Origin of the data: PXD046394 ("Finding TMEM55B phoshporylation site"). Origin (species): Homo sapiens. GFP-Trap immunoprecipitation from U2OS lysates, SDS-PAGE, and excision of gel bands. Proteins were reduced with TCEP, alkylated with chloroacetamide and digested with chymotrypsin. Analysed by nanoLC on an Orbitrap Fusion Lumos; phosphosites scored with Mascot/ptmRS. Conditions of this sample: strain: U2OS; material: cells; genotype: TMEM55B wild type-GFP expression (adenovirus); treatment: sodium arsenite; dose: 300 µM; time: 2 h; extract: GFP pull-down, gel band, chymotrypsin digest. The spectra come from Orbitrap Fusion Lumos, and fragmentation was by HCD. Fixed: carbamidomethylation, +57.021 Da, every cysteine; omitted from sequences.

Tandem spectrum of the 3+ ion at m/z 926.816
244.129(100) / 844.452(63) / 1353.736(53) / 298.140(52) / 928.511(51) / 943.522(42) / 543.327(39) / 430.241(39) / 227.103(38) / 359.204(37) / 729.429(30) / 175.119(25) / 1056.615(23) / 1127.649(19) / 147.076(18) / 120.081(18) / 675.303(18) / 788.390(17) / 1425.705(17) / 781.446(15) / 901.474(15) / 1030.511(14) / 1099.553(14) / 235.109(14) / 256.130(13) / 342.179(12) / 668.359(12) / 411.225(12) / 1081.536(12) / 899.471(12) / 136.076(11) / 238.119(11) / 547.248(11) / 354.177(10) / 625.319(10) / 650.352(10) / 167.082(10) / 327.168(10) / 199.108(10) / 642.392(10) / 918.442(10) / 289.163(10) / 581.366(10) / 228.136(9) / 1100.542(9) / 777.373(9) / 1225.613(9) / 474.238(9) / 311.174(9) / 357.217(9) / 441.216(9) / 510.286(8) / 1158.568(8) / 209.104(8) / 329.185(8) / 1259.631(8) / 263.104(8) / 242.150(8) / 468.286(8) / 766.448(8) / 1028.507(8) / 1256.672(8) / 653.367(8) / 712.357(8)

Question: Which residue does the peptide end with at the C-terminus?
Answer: Arginine, R.

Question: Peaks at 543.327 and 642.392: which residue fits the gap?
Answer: The distance between the peaks is 99.065, which fits the residue mass of valine (V), 99.068.

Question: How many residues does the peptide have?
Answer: Its length is 28 residues.

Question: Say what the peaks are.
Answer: y1 at 175.119, y3 at 359.204, y4 at 430.241, y5 at 543.327, y6 at 642.392, y7 at 729.429, y8 at 844.452, y9 at 943.522, y10 at 1056.615, y11 at 1127.649, y12 at 1256.672, y13 at 1353.736, b3 at 298.140, b7 at 668.359, b8 at 781.446, b10 at 1028.507, b11 at 1099.553, b15 at 1425.705, y3-NH3 at 342.179, b7-H2O at 650.352, b11-H2O at 1081.536, int(PE-CO) at 199.108, int(PE) at 227.103, int(SAP-H2O) at 238.119, int(SAP) at 256.130, int(APSA) at 327.168, int(PEAL) at 411.225, int(LLCS) at 474.238, int(PGSLLL) at 581.366, int(PEALVD) at 625.319

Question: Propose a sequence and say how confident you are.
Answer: EAPGSLLLCSAPSAAPEALVDSVIAPSR
P(correct): 0.99

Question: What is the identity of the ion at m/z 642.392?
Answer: m/z 642.392 = y6; the last 6 residues (VIAPSR), charge 1+.

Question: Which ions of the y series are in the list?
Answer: y1, y3, y4, y5, y6, y7, y8, y9, y10, y11, y12 and y13.

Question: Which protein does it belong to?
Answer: Alpha-ketoglutarate-dependent dioxygenase alkB homolog 4 (ALKBH4, Q9NXW9), residues 196 to 223.

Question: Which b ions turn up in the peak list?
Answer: b3, b7, b8, b10, b11 and b15.